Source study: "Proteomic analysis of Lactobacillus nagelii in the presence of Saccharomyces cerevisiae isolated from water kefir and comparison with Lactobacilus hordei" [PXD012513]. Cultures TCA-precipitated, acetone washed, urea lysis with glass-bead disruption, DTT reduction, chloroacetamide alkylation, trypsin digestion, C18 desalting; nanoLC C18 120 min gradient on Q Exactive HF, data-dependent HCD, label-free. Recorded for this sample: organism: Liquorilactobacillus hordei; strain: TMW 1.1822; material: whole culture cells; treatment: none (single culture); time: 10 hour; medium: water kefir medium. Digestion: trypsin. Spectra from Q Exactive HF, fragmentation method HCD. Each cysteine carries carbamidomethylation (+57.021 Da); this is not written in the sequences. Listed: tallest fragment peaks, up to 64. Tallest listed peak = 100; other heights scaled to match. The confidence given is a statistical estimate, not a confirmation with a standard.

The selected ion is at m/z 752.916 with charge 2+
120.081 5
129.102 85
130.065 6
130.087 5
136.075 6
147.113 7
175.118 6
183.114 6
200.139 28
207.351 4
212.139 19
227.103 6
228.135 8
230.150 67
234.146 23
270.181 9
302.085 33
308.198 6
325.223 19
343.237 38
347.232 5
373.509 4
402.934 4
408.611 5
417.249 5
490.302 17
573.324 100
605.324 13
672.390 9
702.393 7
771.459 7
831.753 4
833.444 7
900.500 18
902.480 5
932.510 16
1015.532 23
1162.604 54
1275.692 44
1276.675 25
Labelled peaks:
  147.113 y_1
  234.146 y_2
  347.232 y_3
  573.324 y_5
  672.390 y_6
  771.459 y_7
  900.500 y_8
  1015.532 y_9
  1162.604 y_10
  1275.692 y_11
  702.393 y_12^2
  230.150 b_2
  343.237 b_3
  490.302 b_4
  605.324 b_5
  833.444 b_7
  932.510 b_8
  129.102 y_1-18
  130.087 y_1-17
  212.139 b_2-18
  325.223 b_3-18
  227.103 internal PE
  120.081 imm(F)
Proposed peptide: TKLFDEVVPELSK
P(correct): 0.99
Lower-ranked matches: nothing close
Elemental formula: C69H113N15O22
Calculated mass: 1503.8185 Da
Matched intensity: 78%
Species: Liquorilactobacillus hordei
Measured neutral mass: 1503.817 Da